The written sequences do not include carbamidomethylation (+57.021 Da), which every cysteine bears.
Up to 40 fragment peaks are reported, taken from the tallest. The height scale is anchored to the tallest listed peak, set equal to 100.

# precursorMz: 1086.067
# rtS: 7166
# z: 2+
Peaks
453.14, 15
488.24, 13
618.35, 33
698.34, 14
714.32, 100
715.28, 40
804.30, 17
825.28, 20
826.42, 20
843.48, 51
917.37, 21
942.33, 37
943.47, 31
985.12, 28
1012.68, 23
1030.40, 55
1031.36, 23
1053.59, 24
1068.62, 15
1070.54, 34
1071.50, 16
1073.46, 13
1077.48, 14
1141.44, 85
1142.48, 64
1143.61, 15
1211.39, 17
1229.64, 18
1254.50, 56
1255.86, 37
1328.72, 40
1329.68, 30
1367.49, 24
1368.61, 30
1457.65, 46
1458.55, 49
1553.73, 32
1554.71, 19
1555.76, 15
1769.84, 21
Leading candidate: SDKASEGELLAQVEPEDLIK [firm]
Mods: none
Chemical formula: C93H155N23O36
Calculated monoisotopic mass: 2170.1005 Da
Share of listed intensity explained: 82%
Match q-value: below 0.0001
Organism: Escherichia coli
Observed mass: 2170.119 Da
Order not fixed by the main ion series: S1-D2, K3-A4, S5-E6, G7-E8, P15-E16, D17-K20
Labelled peaks:
y4 488.24
b6 618.35
y6 714.32
y6+i 715.28
b8 804.30
y7-H2O 825.28
y7-NH3 826.42
y7 843.48
b9 917.37
y8 942.33
y18^2 985.12
b10 1030.40
b10+i 1031.36
y9-NH3 1053.59
y9 1070.54
y9+i 1071.50
a11 1073.46
y10 1141.44
y10+i 1142.48
b12-H2O 1211.39
b12 1229.64
y11 1254.50
b13 1328.72
b13+i 1329.68
y12 1367.49
b14 1457.65
b14+i 1458.55
y14 1553.73
y16 1769.84

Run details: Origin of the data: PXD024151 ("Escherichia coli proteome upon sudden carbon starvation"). Derived from Escherichia coli. Sample conditions: material: cells. Peptides were produced with trypsin as the protease. How were the spectra acquired? On LTQ Orbitrap Elite, using CID. The fragment scans are low resolution (about ±0.5 m/z).